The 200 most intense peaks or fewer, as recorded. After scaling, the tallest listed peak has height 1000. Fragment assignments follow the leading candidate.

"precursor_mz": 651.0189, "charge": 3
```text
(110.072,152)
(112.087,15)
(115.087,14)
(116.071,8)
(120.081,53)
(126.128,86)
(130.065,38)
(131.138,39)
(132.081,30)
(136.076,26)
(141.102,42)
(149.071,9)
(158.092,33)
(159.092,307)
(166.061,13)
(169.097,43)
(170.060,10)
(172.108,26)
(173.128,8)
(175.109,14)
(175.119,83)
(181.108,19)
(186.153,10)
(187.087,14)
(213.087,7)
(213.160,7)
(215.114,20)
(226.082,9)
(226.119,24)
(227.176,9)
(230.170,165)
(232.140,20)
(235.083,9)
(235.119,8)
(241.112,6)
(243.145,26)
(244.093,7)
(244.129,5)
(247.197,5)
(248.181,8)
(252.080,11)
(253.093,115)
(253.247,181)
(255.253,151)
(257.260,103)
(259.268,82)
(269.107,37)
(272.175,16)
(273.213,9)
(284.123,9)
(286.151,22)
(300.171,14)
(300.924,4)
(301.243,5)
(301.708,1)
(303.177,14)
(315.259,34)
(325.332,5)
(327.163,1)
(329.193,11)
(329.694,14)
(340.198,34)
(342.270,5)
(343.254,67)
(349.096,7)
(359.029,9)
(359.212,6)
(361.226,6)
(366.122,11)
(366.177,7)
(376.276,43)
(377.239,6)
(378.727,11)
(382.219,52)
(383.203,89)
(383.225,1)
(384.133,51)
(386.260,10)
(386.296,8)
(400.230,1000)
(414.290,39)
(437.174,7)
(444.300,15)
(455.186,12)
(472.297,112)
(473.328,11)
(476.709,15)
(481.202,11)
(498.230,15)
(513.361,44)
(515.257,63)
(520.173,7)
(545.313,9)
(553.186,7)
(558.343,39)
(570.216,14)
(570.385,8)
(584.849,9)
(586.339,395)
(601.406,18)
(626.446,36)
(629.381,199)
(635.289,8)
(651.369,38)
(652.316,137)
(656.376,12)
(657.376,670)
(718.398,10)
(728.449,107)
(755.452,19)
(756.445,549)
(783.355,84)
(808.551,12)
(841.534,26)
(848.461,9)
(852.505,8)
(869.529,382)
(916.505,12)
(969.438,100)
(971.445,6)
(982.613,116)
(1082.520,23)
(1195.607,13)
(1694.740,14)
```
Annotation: 110.07 (immonium H), 112.09 (immonium R-NH3), 126.13 (reporter ion), 131.14 (reporter ion), 141.10 (internal PA-CO), 158.09 (y1-NH3), 159.09 (immonium W), 169.10 (internal PA), 175.12 (y1), 213.09 (internal DP), 213.16 (internal VL), 215.11 (y2-NH3), 226.08 (internal EN-H2O), 226.12 (internal PAG), 227.18 (internal LL), 230.17 (cleaved tag), 232.14 (y2), 241.11 (internal MH-CO), 244.09 (internal EN), 253.09 (internal HD), 269.11 (internal MH), 272.18 (internal LW-CO), 284.12 (internal DPA), 286.15 (y3-NH3), 300.17 (internal LW), 303.18 (y3), 315.26 (a1), 343.25 (b1), 382.22 (y4-H2O), 383.20 (y4-NH3), 383.23 (y4-H2O isotope), 384.13 (internal MHD), 400.23 (y4), 444.30 (a2), 455.19 (internal WMH), 472.30 (b2), 476.71 (y8-NH3 2+), 498.23 (y5-NH3), 515.26 (y5), 558.34 (a3), 570.22 (internal WMHD), 586.34 (b3), 629.38 (a4), 635.29 (y6-NH3), 657.38 (b4), 728.45 (a5), 756.45 (b5), 783.36 (y7), 841.53 (a6), 852.51 (b6-NH3), 869.53 (b6), 969.44 (y8), 982.61 (b7), 1082.52 (y9), 1195.61 (y10)
Possible identities: {"(+229.16)-LENAVLLWMHDPAGR": 0.99}
Modifications: a TMT 6/10/11-plex tag on the N-terminus | Formula: C85[13C]4H140N23[15N]O23S | Monoisotopic mass: 1950.0348 Da | Precursor mass error: +0.0 ppm | Share of listed intensity explained: 78% | Cleavages seen: 13 of 14 | Protein match: Annexin (KIW84_070014, A0A9D4VGM5) | Observed mass: 1950.035 Da | Residues whose order the peaks leave open: M9-H10

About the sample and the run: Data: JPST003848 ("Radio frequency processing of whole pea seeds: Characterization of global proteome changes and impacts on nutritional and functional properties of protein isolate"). The sample under study is from Lathyrus oleraceus subsp. oleraceus. Proteins were subjected to digestion with trypsin. Run on Q Exactive.